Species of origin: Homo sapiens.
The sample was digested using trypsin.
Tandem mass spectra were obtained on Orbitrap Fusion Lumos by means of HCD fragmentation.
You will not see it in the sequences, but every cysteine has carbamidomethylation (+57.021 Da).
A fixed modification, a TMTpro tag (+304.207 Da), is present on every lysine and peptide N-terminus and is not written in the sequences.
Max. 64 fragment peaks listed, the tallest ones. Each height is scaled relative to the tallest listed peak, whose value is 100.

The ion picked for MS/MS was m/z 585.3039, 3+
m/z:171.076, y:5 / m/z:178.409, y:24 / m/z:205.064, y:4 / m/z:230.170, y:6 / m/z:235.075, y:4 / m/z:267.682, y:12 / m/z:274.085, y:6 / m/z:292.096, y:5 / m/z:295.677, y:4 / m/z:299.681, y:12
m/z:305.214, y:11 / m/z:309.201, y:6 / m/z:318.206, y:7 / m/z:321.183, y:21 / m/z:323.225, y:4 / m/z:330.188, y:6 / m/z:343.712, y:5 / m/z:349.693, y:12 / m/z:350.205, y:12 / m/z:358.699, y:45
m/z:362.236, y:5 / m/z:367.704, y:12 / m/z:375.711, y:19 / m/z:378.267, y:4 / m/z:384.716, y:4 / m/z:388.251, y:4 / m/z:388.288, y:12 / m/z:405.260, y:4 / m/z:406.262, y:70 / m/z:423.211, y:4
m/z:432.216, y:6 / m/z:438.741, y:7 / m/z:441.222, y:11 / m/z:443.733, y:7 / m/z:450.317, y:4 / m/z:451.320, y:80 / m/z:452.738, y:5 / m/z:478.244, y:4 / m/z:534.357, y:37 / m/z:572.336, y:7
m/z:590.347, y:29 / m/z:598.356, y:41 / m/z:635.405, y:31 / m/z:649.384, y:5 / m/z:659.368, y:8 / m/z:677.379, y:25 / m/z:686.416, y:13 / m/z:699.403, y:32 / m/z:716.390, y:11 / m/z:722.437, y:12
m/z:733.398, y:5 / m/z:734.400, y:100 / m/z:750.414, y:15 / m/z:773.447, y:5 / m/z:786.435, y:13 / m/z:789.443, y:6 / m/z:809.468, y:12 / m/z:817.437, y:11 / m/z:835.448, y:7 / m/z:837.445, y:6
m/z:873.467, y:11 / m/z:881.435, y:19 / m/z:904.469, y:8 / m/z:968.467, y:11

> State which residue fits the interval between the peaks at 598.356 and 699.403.
Spacing 101.047 -> threonine (T), residue mass 101.048.

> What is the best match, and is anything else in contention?
- TPSSGM(+15.99)SSTM(+15.99)K (confidence 99%)

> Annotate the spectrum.
y1 451.320 | y2 598.356 | y2(2+) 299.681 | y3 699.403 | y3(2+) 350.205 | y4 786.435 | y5 873.467 | b1 406.262 | b3 590.347 | b4 677.379 | b5 734.400 | b6 881.435 | b7 968.467 | y2-CH4SO 534.357 | y2-CH4SO(2+) 267.682 | y3-CH4SO 635.405 | y3-CH4SO(2+) 318.206 | y4-CH4SO 722.437 | y4-H2O(2+) 384.716 | y5-CH4SO 809.468 | b3-H2O 572.336 | b4-H2O 659.368 | b5-H2O 716.390 | b6-CH4SO 817.437 | b7-CH4SO 904.469 | a1 378.267 | a4 649.384 | int. GM(+15.99) 205.064 | int. M(+15.99)S 235.075 | int. SGM(+15.99)-H2O 274.085 | int. SGM(+15.99) 292.096 | whole tag 305.214

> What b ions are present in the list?
b1, b3, b4, b5, b6 and b7.

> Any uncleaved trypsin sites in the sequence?
No, none.